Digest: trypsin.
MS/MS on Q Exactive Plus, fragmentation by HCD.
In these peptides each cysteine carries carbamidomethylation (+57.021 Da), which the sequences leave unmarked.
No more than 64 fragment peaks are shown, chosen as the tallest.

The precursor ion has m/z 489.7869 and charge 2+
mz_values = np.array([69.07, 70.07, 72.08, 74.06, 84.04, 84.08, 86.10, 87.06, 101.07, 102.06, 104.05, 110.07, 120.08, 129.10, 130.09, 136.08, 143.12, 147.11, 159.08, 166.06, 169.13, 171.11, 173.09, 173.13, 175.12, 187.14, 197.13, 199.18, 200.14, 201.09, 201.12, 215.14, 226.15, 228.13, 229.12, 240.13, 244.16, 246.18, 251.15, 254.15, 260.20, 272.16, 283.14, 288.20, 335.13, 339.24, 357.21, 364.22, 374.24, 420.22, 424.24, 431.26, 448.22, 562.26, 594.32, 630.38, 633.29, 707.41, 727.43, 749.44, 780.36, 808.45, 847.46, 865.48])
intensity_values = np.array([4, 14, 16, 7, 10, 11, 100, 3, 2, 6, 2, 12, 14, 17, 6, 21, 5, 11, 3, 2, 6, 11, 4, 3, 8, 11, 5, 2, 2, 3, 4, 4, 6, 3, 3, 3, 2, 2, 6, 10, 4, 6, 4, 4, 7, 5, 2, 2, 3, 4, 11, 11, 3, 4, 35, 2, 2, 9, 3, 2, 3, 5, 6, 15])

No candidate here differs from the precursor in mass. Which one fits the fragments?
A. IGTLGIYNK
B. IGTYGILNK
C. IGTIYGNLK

Choose C, IGTIYGNLK. Counting the matched b and y ions gives 7 for A, 8 for B and 10 for C.

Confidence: secure, 99%
Fragment assignments: 74.06 -> immonium T | 84.08 -> immonium K-NH3 | 86.10 -> immonium L/I | 87.06 -> immonium N | 129.10 -> y1-H2O | 130.09 -> y1-NH3 | 136.08 -> immonium Y | 143.12 -> a2 | 147.11 -> y1 | 159.08 -> internal GT | 171.11 -> b2 | 187.14 -> internal TI-CO | 197.13 -> internal TI-H2O | 200.14 -> internal NL-CO | 215.14 -> internal TI | 228.13 -> internal NL | 244.16 -> a3 | 254.15 -> b3-H2O | 260.20 -> y2 | 272.16 -> b3 | 335.13 -> internal YGN | 357.21 -> y3-NH3 | 374.24 -> y3 | 424.24 -> y8-H2O++ | 431.26 -> y4 | 448.22 -> internal IYGN | 594.32 -> y5 | 707.41 -> y6 | 808.45 -> y7 | 847.46 -> y8-H2O | 865.48 -> y8